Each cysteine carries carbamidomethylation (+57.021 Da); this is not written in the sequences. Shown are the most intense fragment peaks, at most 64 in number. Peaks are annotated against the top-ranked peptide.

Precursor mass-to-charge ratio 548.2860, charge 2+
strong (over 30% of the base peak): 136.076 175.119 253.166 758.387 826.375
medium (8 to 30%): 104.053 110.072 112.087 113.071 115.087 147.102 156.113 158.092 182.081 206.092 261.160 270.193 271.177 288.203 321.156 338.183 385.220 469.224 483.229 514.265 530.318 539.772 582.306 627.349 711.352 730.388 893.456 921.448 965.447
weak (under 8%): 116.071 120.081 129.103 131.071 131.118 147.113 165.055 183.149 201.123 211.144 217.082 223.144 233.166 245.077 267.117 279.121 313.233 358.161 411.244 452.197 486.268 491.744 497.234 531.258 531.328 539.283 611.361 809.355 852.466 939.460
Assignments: y1 +R at 175.119 | y2 +Y at 338.183 | y3 +M at 469.224 | y4 +L at 582.306 | y5 +E at 711.352 | y6 +D at 826.375 | y7 2+ +R at 491.744 | b2 +LR at 270.193 | b3 +D at 385.220 | b4 +E at 514.265 | b5 +L at 627.349 | b6 +M at 758.387 | b7 +Y at 921.448 | y1-NH3 at 158.092 | y2-NH3 at 321.156 | y3-NH3 at 452.197 | y6-NH3 at 809.355 | y7-NH3 at 965.447 | y7-NH3 2+ at 483.229 | b2-NH3 at 253.166 | b4-NH3 at 497.234 | a4 at 486.268 | a6 at 730.388 | a7 at 893.456 | precursor-H2O 2+ at 539.283 | precursor-NH3 2+ at 539.772 | internal DE-CO at 217.082 | internal DE at 245.077 | internal DEL at 358.161 | immonium M at 104.053 | immonium R-NH3 at 112.087 | immonium Y at 136.076
Match: LRDELMYR
Chance of being right: 0.99
Alternative assignments: none close
Modified residues: none
Molecular formula: C47H78N14O14S
Theoretical neutral mass: 1094.5543 Da
Error: +2.9 ppm
Backbone bonds with an ion: 7 of 7
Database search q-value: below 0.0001
Protein match: Uncharacterized protein (CHLRE_10g424000v5, A0A2K3D9D7)
Position in protein: 537-544
Taxon: Chlamydomonas reinhardtii
Neutral mass: 1094.557 Da
Residues whose order the peaks leave open: none

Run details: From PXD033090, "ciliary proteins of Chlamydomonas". Species of origin: Chlamydomonas reinhardtii. The sample: strain: 21gr (CC-1690, mt+); genotype: wild type; material: cilia. The digest was prepared with trypsin. Instrument used: Q Exactive HF. Fragmentation used: HCD.